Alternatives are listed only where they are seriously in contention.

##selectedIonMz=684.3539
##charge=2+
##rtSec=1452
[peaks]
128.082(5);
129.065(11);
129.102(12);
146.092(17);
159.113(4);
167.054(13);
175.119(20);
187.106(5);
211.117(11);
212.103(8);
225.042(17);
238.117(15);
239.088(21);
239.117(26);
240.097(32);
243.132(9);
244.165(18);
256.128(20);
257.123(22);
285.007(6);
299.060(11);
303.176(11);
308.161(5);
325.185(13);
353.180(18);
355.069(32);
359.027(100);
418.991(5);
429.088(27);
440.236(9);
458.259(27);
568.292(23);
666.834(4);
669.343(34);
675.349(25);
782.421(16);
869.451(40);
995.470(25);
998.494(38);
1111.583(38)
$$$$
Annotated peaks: int GA = 129.065, y1 = 175.119, b2-H2O = 239.117, b2-NH3 = 240.097, int IE = 243.132, b2 = 257.123, y2 = 303.176, b3-NH3 = 353.180, y3 = 440.236, y5 = 568.292, y6 = 669.343, precursor-H2O(2+) = 675.349, y7 = 782.421, y8 = 869.451, y9 = 998.494, y10 = 1111.583
Sequences that fit:
* QQIESLTGAHQR: firm, 99%
Modified residues: none; Calculated monoisotopic mass: 1366.6953 Da; Precursor mass error: -1.5 ppm; Matched intensity: 47%; Species: Mus musculus; Neutral mass: 1366.693 Da; Order not fixed by the main ion series: G8-A9

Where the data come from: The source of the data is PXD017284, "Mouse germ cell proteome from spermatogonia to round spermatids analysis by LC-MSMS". Sample organism: Mus musculus. Conditions of this sample: material: male germ cells; fraction: fraction 2. Digested with trypsin. Acquisition: HCD on Q Exactive HF.